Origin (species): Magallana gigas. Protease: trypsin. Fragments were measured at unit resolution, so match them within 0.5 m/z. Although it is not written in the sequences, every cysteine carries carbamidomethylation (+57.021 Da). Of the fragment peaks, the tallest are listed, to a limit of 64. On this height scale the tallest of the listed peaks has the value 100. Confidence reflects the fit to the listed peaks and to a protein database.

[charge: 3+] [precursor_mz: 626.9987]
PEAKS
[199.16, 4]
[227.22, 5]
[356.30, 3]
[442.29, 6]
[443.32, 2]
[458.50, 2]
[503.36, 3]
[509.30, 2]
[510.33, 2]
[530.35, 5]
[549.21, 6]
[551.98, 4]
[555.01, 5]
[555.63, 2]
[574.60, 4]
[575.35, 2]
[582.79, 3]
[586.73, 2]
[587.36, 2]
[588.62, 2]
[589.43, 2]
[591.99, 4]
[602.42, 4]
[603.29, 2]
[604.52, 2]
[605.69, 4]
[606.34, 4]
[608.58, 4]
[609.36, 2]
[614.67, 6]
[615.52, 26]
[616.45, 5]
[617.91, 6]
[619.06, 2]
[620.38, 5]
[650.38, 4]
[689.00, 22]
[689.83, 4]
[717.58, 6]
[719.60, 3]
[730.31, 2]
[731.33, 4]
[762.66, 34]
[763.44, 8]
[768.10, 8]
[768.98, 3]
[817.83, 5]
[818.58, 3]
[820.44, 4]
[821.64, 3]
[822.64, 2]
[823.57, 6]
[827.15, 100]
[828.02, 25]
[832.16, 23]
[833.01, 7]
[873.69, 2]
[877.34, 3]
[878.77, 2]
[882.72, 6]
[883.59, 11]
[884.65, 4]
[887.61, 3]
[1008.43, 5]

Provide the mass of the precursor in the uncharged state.
Result 1877.974 Da; calc: (m/z − 1.00728) × 3.

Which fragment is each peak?
442.29: y4; 602.42: y5; 731.33: y6; 530.35: y9²⁺; 615.52: y11²⁺; 689.00: y12²⁺; 762.66: y13²⁺; 827.15: y14²⁺; 883.59: y15²⁺; 227.22: b2; 356.30: b3; 503.36: b4; 650.38: b5; 820.44: b7; 768.10: b13²⁺; 199.16: a2; 603.29: y5+i

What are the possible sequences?
ILEFFGLKAEECPAVR (0.99)